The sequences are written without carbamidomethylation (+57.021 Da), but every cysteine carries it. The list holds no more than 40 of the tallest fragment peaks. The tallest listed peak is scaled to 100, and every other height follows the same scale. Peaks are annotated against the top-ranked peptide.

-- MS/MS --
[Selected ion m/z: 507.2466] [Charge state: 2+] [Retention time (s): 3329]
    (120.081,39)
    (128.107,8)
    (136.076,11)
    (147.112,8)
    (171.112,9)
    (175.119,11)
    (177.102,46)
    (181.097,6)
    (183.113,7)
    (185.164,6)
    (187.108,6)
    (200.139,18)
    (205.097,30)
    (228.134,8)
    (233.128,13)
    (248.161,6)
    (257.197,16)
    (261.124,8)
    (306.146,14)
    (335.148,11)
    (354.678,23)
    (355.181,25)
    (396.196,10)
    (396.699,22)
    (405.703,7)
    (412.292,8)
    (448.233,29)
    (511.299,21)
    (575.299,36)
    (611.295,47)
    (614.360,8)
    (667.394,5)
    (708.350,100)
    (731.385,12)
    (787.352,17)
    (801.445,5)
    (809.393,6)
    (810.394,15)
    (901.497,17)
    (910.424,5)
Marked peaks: {"120.081": "Imm-F", "136.076": "Imm-Y", "175.119": "y1", "177.102": "a2", "205.097": "b2", "233.128": "int(PY-28)", "261.124": "int(PY)", "306.146": "b3", "335.148": "y2", "354.678": "y5^2", "396.196": "y6-18^2", "448.233": "y3", "611.295": "y4", "708.350": "y5", "809.393": "y6"}
Putative IDs:
* GFTPYLCR - near certain, 99%
PTMs: only the fixed ones; Elemental formula: C46H68N12O12S; Monoisotopic mass: 1012.4800 Da; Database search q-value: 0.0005; Protein match: Mitochondrial 2-oxoglutarate/malate carrier protein (Dmel\CG7514, Q9VZ94); Organism: Drosophila melanogaster; Precursor neutral mass: 1012.479 Da; Order taken from the database: G1-F2

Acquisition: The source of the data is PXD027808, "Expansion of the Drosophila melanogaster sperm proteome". The biological material was derived from Drosophila melanogaster. Sample details: strain: w1118; material: sperm from seminal vesicles; time: 7 days old; medium: cornmeal medium. The protease used was trypsin. MS used: Q Exactive.